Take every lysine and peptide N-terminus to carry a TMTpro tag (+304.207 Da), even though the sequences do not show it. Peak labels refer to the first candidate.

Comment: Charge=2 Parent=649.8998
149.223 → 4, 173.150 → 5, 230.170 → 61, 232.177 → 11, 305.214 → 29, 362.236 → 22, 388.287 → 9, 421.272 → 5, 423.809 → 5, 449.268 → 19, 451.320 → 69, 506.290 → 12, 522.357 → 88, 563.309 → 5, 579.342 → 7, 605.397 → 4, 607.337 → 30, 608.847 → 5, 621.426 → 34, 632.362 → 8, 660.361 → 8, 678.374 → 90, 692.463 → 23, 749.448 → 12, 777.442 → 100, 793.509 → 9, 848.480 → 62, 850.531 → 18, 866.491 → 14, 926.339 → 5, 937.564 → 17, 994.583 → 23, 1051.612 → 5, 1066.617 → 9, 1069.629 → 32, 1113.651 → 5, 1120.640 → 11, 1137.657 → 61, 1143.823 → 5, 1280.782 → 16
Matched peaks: 305.21 whole tag; 362.24 b(1)+; 421.27 a(2)+; 449.27 b(2)+; 451.32 y(1)+; 506.29 b(3)+; 522.36 y(2)+; 579.34 a(4)+; 607.34 b(4)+; 621.43 y(3)+; 660.36 b(5)-H2O+; 678.37 b(5)+; 692.46 y(4)+; 749.45 a(6)+; 777.44 b(6)+; 793.51 y(5)+; 848.48 b(7)+; 850.53 y(6)+; 937.56 y(7)+
Best match: GSGTAVAK (confident, 99%)
Mods: only the fixed ones | Monoisotopic mass: 1297.7851 Da | Precursor mass error: -0.0 ppm | Share of listed intensity explained: 68% | Backbone bonds with an ion: 7 of 7 | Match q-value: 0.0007 | Neutral mass: 1297.785 Da | Specificity: one end was not made by the enzyme

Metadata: Sampled organism(s): Mus musculus. Digestion: trypsin. Analysis was carried out on Orbitrap Fusion Lumos.